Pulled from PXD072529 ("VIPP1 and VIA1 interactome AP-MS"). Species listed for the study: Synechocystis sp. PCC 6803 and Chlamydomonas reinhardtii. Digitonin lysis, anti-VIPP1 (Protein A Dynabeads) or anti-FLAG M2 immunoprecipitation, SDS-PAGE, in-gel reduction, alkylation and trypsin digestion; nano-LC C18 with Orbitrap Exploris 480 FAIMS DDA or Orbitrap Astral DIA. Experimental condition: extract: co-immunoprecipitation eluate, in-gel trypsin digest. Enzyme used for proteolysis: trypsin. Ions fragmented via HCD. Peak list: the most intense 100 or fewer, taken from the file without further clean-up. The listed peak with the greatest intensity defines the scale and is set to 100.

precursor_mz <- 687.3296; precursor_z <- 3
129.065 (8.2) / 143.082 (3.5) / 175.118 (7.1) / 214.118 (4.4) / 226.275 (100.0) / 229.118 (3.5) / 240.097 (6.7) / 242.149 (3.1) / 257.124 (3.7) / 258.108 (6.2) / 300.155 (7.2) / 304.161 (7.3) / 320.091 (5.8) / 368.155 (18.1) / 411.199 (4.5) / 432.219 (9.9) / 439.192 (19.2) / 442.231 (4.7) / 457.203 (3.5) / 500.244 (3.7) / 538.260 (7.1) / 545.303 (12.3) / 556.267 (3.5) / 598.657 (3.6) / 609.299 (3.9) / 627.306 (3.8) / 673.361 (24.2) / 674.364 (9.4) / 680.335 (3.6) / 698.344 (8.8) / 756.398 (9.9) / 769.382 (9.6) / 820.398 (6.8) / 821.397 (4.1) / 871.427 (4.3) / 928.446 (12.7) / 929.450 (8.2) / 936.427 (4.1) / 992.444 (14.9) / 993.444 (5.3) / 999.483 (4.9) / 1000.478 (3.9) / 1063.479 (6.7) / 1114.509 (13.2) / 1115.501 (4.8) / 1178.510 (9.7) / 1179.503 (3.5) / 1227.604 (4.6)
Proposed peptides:
1. EQQAVAAALDAGDM[Oxidation]GALQER (confidence 99%)
Modifications: oxidation on M14
Calculated mass: 2058.9640 Da
Precursor mass error: +1.4 ppm
Share of listed intensity explained: 71%
Backbone bonds with an ion: 15 of 19
Protein match: Uncharacterized protein (CHLRE_12g497350v5, A0A2K3D3G3)
Ions assigned: 673.361 is y6+, 439.192 is b4-H2O+, 368.155 is b3-H2O+, 992.444 is y9+, 1114.509 is y11-CH4SO+, 928.446 is y9-CH4SO+, 545.303 is y4+, 756.398 is y7-CH4SO+, 432.219 is y3+, 1178.510 is y11+, 769.382 is b8+, 674.364 is y6+ 13C, 698.344 is b7+, 929.450 is y9-CH4SO+ 13C, 129.065 is int AG, 304.161 is y2+, 300.155 is int ALD, 175.118 is y1+, 538.260 is b5-H2O+, 820.398 is y7+, 240.097 is b2-H2O+, 1063.479 is y10+, 258.108 is b2+, 320.091 is int GDM[Oxidation], 993.444 is y9+ 13C, 999.483 is y10-CH4SO+, 442.231 is int ALQE, 214.118 is int AAA, 871.427 is y8-CH4SO+, 821.397 is y7+ 13C, 609.299 is b6-H2O+, 1000.478 is y10-CH4SO+ 13C, 627.306 is b6+, 257.124 is int QQ, 680.335 is b7-H2O+, 556.267 is b5+, 143.082 is int AA, 229.118 is int LD, 457.203 is b4+, 242.149 is int LQ